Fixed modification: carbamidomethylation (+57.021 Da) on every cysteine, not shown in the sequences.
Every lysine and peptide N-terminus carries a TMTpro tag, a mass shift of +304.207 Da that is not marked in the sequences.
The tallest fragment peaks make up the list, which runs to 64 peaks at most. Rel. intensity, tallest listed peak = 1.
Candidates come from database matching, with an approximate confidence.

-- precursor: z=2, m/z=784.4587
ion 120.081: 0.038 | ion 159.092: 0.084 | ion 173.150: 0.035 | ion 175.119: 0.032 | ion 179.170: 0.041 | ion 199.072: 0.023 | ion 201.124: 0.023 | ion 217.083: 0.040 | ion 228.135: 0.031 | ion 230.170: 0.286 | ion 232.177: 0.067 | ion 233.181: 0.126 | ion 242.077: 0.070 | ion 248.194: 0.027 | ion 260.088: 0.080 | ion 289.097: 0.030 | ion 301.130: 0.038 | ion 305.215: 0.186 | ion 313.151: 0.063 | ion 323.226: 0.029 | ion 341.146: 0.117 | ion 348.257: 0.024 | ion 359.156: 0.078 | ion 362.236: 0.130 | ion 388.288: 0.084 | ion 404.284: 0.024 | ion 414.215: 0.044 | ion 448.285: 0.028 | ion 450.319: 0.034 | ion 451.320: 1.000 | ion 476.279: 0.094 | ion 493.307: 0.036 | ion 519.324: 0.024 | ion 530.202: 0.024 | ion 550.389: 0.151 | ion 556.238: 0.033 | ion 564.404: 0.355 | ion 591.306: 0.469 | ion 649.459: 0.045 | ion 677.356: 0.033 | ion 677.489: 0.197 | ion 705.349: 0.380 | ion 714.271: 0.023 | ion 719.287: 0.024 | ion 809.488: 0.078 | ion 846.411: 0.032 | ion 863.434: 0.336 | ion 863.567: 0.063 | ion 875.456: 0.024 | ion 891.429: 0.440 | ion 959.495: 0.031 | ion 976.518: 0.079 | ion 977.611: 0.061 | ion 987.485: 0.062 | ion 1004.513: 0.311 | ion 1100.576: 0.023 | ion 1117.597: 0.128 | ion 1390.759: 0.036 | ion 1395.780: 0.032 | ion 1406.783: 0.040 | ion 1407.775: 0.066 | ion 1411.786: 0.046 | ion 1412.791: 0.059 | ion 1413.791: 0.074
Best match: GNDNWLIK, 0.99
Molecular formula: C59[13C]14H116N14[15N]4O19
Calculated monoisotopic mass: 1566.9015 Da
Error: +0.8 ppm
Intensity explained: 67%
Protein match: Phosphatidylinositol 4-kinase type 2-alpha (Pi4k2a, Q99M64)
Species: Rattus norvegicus
Peak identities: y1 451.320, b3 591.306, b5 891.429, b4 705.349, y2 564.404, a5 863.434, b6 1004.513, y3 677.489, intact tag 305.215, b1 362.236, b7 1117.597, b2 476.279, W immonium 159.092, a6 976.518, y4 863.567, b6-NH3 987.485, y5 977.611, internal NWL 414.215, internal NW 301.130, a4 677.356, a2 448.285, internal NDNW 530.202, b7-NH3 1100.576

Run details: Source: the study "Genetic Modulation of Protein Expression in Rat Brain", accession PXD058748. Sample organism: Rattus norvegicus. Recorded for this sample: material: whole brain. enzyme=trypsin. Data were collected with HCD fragmentation on Orbitrap Fusion.